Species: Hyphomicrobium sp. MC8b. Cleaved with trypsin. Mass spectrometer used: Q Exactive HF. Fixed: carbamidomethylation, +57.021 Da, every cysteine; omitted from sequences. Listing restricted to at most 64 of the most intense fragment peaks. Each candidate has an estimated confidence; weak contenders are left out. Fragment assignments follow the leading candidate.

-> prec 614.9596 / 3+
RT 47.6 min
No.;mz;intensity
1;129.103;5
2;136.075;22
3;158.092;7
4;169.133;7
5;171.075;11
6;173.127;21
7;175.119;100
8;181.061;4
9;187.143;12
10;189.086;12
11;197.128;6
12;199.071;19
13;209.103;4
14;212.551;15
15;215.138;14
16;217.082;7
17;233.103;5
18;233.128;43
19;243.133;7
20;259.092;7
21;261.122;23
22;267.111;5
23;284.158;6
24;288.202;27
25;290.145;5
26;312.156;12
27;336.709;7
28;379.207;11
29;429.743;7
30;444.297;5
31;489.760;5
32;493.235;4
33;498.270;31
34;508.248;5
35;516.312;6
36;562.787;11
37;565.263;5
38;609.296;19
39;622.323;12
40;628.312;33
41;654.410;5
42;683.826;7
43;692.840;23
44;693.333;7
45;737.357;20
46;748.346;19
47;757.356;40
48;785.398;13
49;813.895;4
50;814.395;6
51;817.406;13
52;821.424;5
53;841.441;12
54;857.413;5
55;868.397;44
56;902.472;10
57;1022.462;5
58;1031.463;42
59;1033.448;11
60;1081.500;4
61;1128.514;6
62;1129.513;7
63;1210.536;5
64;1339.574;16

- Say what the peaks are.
  158.09  y1-NH3
175.12  y1
189.09  a2
199.07  b2-H2O
209.10  int(HA)
215.14  int(IE-CO)
217.08  b2
243.13  int(IE)
259.09  int(EE)
290.15  y2
312.16  b3-H2O
336.71  y5++
429.74  y7++
489.76  y8-NH3++
498.27  y8++
516.31  y4
562.79  y9++
628.31  y10++
654.41  y5-H2O
683.83  y11-H2O++
692.84  y11++
748.35  y12-H2O++
757.36  y12++
813.90  y13++
814.40  y13++ isotope
841.44  y7-NH3
857.41  y14++

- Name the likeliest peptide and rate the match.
  ESIEEMEHADRLIDR (high)
Likely interfering peptide: VPYMQTEGFR, charge 2, m/z 614.30; its peaks: b2 197.13, y3 379.21, y4 508.25, y5 609.30, y6 737.36, y7 868.40, y8 1031.46, y9 1128.51